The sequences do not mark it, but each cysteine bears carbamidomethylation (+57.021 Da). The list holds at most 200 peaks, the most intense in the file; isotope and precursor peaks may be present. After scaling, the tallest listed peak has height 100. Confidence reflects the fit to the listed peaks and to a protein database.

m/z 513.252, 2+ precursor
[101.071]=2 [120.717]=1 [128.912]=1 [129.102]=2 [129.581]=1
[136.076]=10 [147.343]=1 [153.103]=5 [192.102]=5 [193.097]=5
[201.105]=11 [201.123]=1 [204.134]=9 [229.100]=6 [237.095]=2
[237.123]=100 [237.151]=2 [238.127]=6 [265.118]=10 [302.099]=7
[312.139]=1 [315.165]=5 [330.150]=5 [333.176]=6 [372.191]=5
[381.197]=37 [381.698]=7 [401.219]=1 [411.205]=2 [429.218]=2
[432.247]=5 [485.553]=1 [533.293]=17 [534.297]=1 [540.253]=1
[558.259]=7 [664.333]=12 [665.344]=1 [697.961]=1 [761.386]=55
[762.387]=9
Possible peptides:
  TYPMTVEGK | 99%
Modifications: none | Molecular formula: C45H72N10O15S | Bonds covered: 6 of 8 | Species: Liquorilactobacillus hordei | Measured neutral mass: 1024.489 Da | Order not fixed by the main ion series: T1-Y2, G8-K9
Matched peaks:
- 204.13: y2
- 333.18: y3
- 432.25: y4
- 533.29: y5
- 664.33: y6
- 761.39: y7
- 381.20: y7^2
- 265.12: b2
- 129.10: y1-18
- 315.17: y3-18
- 372.19: y7-18^2
- 237.12: a2
- 201.11: PM-28 internal
- 201.12: TV internal
- 229.10: PM internal
- 312.14: PMT-18 internal
- 330.15: PMT internal
- 429.22: PMTV internal
- 558.26: PMTVE internal
- 136.08: Imm-Y
- 238.13: a2 M+1
- 381.70: y7^2 M+1
- 534.30: y5 M+1
- 762.39: y7 M+1

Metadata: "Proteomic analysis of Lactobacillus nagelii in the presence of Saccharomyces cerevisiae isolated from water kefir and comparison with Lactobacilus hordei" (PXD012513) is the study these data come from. Peptides were generated by digestion with trypsin. Instrument and fragmentation method: Q Exactive HF, HCD.